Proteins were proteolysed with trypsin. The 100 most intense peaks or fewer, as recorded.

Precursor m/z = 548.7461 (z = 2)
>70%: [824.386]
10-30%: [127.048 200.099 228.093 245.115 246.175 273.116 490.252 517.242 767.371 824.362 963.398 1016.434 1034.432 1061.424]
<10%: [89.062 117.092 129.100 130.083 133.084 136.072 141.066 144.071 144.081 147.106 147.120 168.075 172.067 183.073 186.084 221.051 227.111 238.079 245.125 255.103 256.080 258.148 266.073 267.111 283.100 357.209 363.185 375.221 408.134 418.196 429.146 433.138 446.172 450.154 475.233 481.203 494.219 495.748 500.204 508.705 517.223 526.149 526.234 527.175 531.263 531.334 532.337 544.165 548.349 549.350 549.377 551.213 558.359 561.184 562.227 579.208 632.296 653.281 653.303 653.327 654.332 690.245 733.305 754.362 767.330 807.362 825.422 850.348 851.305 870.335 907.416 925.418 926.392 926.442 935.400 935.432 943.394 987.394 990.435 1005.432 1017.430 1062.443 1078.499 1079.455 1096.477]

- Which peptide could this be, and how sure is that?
  (cam)-NTGNYDEVK
Reliability: 0.90
Lower-ranked matches: none close

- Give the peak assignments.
  y1-H2O+ at 129.100 | y1-NH3+ at 130.083 | imm Y at 136.072 | b1+ at 172.067 | a2+ at 245.125 | y2+ at 246.175 | b2-H2O+ at 255.103 | b2+ at 273.116 | y3-H2O+ at 357.209 | y3+ at 375.221 | int(YDE) at 408.134 | y4+ at 490.252 | y5+ at 653.303 | y6+ at 767.371 | y7-NH3+ at 807.362 | y7+ at 824.386 | b7+ at 851.305 | y8-H2O+ at 907.416 | y8+ at 925.418 | p+ at 1096.477